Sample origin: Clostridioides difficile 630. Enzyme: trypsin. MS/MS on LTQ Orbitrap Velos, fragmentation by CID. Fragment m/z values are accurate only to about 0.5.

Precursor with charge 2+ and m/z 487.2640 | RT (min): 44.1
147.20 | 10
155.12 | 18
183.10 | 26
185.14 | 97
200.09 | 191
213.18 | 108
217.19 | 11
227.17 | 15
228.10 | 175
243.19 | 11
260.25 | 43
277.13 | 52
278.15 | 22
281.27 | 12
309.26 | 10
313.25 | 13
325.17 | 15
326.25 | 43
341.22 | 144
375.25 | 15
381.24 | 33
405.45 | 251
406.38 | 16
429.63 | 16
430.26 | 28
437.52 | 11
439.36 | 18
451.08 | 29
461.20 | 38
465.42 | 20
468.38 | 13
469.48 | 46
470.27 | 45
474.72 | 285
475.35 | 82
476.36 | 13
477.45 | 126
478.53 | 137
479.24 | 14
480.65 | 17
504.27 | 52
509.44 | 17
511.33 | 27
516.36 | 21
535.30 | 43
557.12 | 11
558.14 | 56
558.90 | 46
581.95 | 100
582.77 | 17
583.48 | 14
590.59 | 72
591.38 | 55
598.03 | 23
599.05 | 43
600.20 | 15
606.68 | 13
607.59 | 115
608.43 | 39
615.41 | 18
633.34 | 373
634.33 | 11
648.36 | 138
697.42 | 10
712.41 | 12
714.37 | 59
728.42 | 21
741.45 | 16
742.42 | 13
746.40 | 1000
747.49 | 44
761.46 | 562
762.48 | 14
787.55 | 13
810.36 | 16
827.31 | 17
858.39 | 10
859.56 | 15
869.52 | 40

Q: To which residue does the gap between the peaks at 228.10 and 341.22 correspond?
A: A gap of 113.12 fits leucine or isoleucine (L/I), residue mass 113.08.

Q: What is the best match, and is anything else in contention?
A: NLLEEDIK
ID confidence: 0.99
Lower-ranked matches: none in contention

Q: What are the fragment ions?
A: a2 at 200.09; b2 at 228.10; y2 at 260.25; b3 at 341.22; y7^2 at 430.26; b4 at 470.27; precursor-H2O^2 at 478.53; y4 at 504.27; y5 at 633.34; y5 iso1 at 634.33; b6 at 714.37; y6-H2O at 728.42; y6 at 746.40; y6 iso1 at 747.49

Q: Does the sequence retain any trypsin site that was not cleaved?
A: No missed sites.